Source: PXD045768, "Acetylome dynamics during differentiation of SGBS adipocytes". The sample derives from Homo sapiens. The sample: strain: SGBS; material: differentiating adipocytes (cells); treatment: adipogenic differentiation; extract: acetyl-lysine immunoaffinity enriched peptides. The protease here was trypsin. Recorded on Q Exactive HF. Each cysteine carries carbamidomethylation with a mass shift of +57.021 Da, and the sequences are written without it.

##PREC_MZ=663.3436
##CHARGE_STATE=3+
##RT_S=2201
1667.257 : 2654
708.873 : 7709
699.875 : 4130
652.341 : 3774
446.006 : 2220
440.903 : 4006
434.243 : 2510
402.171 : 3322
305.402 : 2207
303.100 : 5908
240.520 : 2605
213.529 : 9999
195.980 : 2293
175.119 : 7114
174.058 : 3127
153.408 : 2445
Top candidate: [+42.0106]-MEVK[+42.0106]PPPGRPQPDSGRR, probability 0.90
PTMs: acetylation on the N-terminus and acetylation on K4; Formula: C84H138N28O26S; Calculated monoisotopic mass: 1987.0058 Da; Error: +1.6 ppm; Intensity explained: 41%; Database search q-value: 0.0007; Organism: Homo sapiens; Stretches of unproven order: P5-R16
Peak assignments:
174.06  b1
175.12  y1
303.10  b2
402.17  b3
708.87  y13^2